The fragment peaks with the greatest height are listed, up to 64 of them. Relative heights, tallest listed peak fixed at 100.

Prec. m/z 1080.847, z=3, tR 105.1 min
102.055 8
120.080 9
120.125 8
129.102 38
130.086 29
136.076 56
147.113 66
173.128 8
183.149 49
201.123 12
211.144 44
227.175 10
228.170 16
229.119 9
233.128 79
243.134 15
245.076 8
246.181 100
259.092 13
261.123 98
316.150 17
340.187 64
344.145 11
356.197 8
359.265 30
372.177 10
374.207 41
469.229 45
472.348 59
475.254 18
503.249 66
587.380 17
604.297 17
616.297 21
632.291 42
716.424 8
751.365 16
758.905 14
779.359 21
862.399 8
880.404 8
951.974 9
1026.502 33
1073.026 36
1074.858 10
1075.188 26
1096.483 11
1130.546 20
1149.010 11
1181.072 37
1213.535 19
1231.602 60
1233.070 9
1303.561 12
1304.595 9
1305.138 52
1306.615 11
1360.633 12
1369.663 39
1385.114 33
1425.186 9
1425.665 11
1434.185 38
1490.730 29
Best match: YPLEEFTTDNQQEEARCLEEVEDLIVK
ID confidence: strong
Competing matches: PYLEEFTTDNQQEEARCLEEVEDLIVK (very weak)
Modifications: none | Formula: C140H218N34O52S | Monoisotopic mass: 3239.5180 Da | Explained intensity: 94% | Backbone bonds with an ion: 18 of 26 | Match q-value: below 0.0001 | Protein match: 4-aminobutyrate aminotransferase, mitochondrial (Abat, P61922) | Location: 253-279 | Measured neutral mass: 3239.519 Da | Residues whose order the peaks leave open: Y1-P2, N10-Q11, Q12-E14, A15-E19
Marked peaks, assuming the first:
- imm. E, 102.055
- imm. F, 120.080
- y1-H2O, 129.102
- y1-NH3, 130.086
- imm. Y, 136.076
- y1, 147.113
- internal PL-CO, 183.149
- internal EV-CO, 201.123
- internal PL, 211.144
- internal LI, 227.175
- y2-H2O, 228.170
- internal EV, 229.119
- a2, 233.128
- internal LE, 243.134
- internal ED, 245.076
- y2, 246.181
- internal EE, 259.092
- b2, 261.123
- internal PLE, 340.187
- internal VED, 344.145
- b3-H2O, 356.197
- y3, 359.265
- internal LEE, 372.177
- b3, 374.207
- internal PLEE, 469.229
- y4, 472.348
- a4, 475.254
- b4, 503.249
- y5, 587.380
- a5, 604.297
- internal PLEEF, 616.297
- b5, 632.291
- y6, 716.424
- a6, 751.365
- y13²⁺, 758.905
- b6, 779.359
- b7-H2O, 862.399
- b7, 880.404
- y16²⁺, 951.974
- y18²⁺, 1073.026
- prec-H2O³⁺, 1074.858
- prec-NH3³⁺, 1075.188
- b9, 1096.483
- y19²⁺, 1130.546
- b19²⁺, 1149.010
- y20²⁺, 1181.072
- b20²⁺, 1213.535
- y21²⁺, 1231.602
- y22²⁺, 1305.138
- y23-H2O²⁺, 1360.633
- y23²⁺, 1369.663
- b23²⁺, 1385.114
- y24-H2O²⁺, 1425.186
- y24-NH3²⁺, 1425.665
- y24²⁺, 1434.185
- y25²⁺, 1490.730

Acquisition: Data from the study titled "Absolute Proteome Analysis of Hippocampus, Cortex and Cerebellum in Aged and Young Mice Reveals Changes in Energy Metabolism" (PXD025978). Source organism: Mus musculus. The digest was prepared with trypsin. For these measurements the instrument was Q Exactive HF and fragmentation was done by HCD.